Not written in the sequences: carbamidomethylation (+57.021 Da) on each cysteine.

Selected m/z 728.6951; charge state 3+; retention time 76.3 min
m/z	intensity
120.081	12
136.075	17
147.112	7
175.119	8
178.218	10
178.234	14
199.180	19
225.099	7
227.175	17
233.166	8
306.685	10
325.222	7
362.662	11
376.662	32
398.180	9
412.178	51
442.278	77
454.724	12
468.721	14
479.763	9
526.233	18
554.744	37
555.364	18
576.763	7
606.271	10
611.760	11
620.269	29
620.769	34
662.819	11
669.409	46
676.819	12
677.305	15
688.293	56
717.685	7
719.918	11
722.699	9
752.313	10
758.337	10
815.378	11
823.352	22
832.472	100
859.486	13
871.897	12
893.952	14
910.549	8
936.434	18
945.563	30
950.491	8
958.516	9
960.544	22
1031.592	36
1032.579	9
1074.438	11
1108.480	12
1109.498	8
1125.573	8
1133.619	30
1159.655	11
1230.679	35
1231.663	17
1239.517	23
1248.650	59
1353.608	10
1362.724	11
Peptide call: NSHEFHAIN[Deamidated]GMIYNLPGLR
Estimated probability: 0.99
Competing matches: none
Error: +2.4 ppm
Intensity explained: 61%
Measured neutral mass: 2183.063 Da
Residues whose order the peaks leave open: N1-H6, P16-L18
Labelled peaks: 832.472 y7, 442.278 y4, 1248.650 y11, 412.178 b7^2, 669.409 y6, 554.744 b10^2, 620.769 b11^2 isotope, 376.662 b6^2, 1133.619 y10, 945.563 y8, 620.269 b11^2, 1239.517 b11, 823.352 b7, 526.233 b9^2, 555.364 y5, 936.434 b8, 136.075 immonium Y, 468.721 b8^2, 676.819 b12^2, 1108.480 b10, 120.081 immonium F, 871.897 b15^2, 611.760 b11-NH3^2, 758.337 b13^2, 752.313 b6, 722.699 parent-H2O^3, 175.119 y1, 225.099 SH internal

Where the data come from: For digestion, trypsin was used. Tandem mass spectra were obtained on Orbitrap Fusion Lumos by means of HCD fragmentation.